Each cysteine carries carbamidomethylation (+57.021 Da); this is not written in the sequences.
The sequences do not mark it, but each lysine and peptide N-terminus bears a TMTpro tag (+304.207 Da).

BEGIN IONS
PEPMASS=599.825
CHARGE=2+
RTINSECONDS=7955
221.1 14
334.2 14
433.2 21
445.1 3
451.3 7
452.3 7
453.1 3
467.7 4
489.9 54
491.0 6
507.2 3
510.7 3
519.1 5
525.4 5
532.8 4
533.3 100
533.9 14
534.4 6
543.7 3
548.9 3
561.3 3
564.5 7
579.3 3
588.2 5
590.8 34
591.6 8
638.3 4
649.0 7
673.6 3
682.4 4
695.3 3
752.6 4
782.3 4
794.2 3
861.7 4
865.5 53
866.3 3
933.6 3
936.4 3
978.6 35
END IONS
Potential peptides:
#1 FWGGILSD | 0.99
Mods: only the fixed ones | Formula: C51[13C]7H84N10[15N]2O15 | Calculated monoisotopic mass: 1197.6355 Da | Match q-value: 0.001 | Order taken from the database: S7-D8
Peaks accounted for: 221.1: y2+, 334.2: y3+, 452.3: b1+, 561.3: y6+, 590.8: precursor-H2O++, 638.3: b2+, 695.3: b3+, 752.6: b4+, 865.5: b5+, 978.6: b6+

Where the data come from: The sample originates from Mus musculus. Proteomics part of a multi-omics study of retinal aging across nine genetically diverse mouse strains (C57BL/6J, 129S1/SvImJ, NZO/HlLtJ, WSB/EiJ, CAST/EiJ, PWK/PhJ, NOD/ShiLtJ, A/J, BALB/cJ) at 4, 12 and 18+ months in both sexes. Retinal samples were randomized into TMTpro 16-plex multiplexes with a pooled carrier channel, so each run mixes strains and ages. Recorded for this sample: material: retina; mixed conditions: nine mouse strains at 4, 12 and 18 months, both sexes, plus pooled carrier channel. Proteolysis: trypsin. Which instrument and fragmentation? Orbitrap Eclipse and CID. MS2 resolution: low (0.5 m/z tolerance).